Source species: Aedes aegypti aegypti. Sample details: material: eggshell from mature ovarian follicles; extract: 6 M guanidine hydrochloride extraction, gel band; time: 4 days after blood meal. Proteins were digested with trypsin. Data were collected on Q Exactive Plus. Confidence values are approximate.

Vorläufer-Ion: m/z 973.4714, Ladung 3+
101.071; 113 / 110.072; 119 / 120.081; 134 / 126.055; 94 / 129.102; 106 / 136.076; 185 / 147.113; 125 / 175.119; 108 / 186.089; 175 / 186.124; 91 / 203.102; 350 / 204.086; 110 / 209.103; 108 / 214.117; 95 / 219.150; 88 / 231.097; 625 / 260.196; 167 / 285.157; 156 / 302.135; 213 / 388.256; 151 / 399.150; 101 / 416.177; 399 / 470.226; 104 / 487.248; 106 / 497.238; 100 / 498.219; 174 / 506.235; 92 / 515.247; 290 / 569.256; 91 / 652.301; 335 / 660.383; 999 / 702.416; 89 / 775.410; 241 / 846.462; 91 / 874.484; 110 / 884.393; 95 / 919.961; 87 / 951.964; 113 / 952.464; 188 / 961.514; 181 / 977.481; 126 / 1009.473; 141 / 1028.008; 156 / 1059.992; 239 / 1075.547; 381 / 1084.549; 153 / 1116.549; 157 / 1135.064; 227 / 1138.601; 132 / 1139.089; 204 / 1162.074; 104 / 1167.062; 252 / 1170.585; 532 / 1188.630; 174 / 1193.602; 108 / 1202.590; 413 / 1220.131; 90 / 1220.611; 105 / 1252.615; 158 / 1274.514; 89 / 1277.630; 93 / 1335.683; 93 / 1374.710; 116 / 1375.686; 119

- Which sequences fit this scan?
  TEANVATLTDFM(ox)RPYSNM(ox)AATNVQIK [very high, 99%]

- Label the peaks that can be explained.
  {"b2": 231.097, "y21-CH4SO++": 1170.585, "y21++": 1202.590, "b4": 416.177, "a2": 203.102, "b5": 515.247, "y20++": 1167.062, "y18++": 1059.992, "y20-CH4SO++": 1135.064, "b3": 302.135, "y16++ isotope": 952.464, "Y immonium": 136.076, "b5-NH3": 498.219, "y2": 260.196, "y19++": 1116.549, "int. ANV": 285.157, "y18-CH4SO++": 1028.008, "y19-CH4SO++": 1084.549, "y3": 388.256, "y17++": 1009.473, "F immonium": 120.081, "y17-CH4SO++": 977.481, "y1": 147.113, "Q immonium": 101.071, "y16++": 951.964, "y1-H2O": 129.102, "a5": 487.248, "b4-NH3": 399.150, "b5-H2O": 497.238, "b6-NH3": 569.256, "y6": 702.416, "y16-CH4SO++": 919.961}

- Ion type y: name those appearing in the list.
  y1, y2, y3, y6, y16, y17, y18, y19, y20 and y21.

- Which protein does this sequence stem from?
  Tyrosinase copper-binding domain-containing protein (5575366, Q16P46), residues 654 to 679 (other genes whose proteins hold it: 1).

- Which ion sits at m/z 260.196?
  That peak, m/z 260.196, is y2: the last 2 residues (IK), charge 1+.